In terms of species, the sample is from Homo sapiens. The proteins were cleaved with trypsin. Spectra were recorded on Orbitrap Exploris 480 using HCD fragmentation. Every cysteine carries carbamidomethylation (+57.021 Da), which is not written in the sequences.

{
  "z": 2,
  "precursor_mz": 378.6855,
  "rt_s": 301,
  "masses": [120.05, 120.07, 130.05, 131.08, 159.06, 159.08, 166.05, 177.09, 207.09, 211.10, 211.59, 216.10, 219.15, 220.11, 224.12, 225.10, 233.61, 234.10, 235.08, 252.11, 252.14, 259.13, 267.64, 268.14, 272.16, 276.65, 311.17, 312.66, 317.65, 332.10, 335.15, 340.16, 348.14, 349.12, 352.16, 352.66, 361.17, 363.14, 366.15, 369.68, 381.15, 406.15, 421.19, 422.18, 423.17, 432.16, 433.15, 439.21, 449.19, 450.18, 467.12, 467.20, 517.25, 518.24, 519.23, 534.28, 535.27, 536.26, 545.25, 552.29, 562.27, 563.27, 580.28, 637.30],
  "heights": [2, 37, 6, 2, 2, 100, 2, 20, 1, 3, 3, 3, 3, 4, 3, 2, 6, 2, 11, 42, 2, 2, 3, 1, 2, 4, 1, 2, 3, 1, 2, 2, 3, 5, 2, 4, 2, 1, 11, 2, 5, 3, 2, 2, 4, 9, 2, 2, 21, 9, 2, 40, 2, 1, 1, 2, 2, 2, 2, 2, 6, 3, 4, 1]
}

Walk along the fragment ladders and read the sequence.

The precursor at m/z 378.6855 with charge 2+ has a neutral mass of 755.356 Da.

b series, read from the N-terminus, beginning at a proton (1.007):
b2 252.11: +251.10 = possibly H + N
b3 366.15: +114.04 = N
b4 467.20: +101.05 = T
b5 580.28: +113.08 = L/I
b6 637.30: +57.02 = G
From the last b ion up to MH+ less water: 101.05 = T

From these steps alone: {251.10}NTLGT. Each L may be isoleucine.

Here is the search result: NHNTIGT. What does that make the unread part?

- NH: calculated 251.102, observed 251.10
The peptide's calculated mass is 755.356 Da.

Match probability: 0.95
Assignments:
- 120.07: y(1)
- 159.08: y(2)-H2O
- 177.09: y(2)
- 216.10: int NT
- 224.12: a(2)
- 225.10: b(4)-H2O++
- 234.10: b(4)++
- 235.08: b(2)-NH3
- 252.11: b(2)
- 272.16: y(3)-H2O
- 312.66: y(6)-H2O++
- 348.14: b(3)-H2O
- 349.12: b(3)-NH3
- 366.15: b(3)
- 369.68: prec-H2O++
- 439.21: a(4)
- 449.19: b(4)-H2O
- 450.18: b(4)-NH3
- 467.20: b(4)
- 552.29: a(5)
- 562.27: b(5)-H2O
- 580.28: b(5)
- 637.30: b(6)